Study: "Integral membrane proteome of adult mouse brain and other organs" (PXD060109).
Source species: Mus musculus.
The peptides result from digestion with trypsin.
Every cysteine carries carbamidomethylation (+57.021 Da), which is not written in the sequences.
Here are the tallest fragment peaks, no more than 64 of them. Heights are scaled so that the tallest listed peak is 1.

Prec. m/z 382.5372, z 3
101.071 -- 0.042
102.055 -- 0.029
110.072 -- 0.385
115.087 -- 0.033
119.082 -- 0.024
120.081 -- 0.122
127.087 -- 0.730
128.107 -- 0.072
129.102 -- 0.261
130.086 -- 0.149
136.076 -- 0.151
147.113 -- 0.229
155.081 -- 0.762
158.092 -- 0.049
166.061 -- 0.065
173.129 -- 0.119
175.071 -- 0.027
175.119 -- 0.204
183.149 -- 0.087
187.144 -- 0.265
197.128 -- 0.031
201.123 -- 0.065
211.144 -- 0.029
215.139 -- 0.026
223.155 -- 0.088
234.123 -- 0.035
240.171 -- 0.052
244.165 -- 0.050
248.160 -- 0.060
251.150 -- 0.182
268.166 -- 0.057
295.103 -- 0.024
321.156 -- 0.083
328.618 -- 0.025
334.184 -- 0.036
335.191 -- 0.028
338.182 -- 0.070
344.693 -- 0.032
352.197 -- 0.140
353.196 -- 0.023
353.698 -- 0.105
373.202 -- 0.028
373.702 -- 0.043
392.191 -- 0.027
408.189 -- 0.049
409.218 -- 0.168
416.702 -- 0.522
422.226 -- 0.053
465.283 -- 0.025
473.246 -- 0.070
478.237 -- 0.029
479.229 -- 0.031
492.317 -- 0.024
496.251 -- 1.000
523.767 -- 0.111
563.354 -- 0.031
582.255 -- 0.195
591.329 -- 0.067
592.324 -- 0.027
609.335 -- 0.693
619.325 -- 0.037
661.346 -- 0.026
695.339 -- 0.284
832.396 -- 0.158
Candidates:
  VTLHICSSTK (very strong, 99%)
Elemental formula: C48H84N14O16S | Calculated mass: 1144.5910 Da | Precursor error: -1.1 ppm | Matched intensity: 33% | Backbone bonds with an ion: 9 of 9 | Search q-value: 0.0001 | Protein match: Protein odr-4 homolog (Odr4, Q4PJX1) | Species: Mus musculus | Measured neutral mass: 1144.590 Da
Ion assignments: y_1 147.113; y_2 248.160; y_3 335.191; y_4 422.226; y_5 582.255; y_6 695.339; y_7 832.396; y_7++ 416.702; y_8++ 473.246; y_9++ 523.767; b_2 201.123; y_1-H2O 129.102; y_1-NH3 130.086; y_7-NH3++ 408.189; a_2 173.129; TLH internal 352.197; TLHI internal 465.283; imm(H) 110.072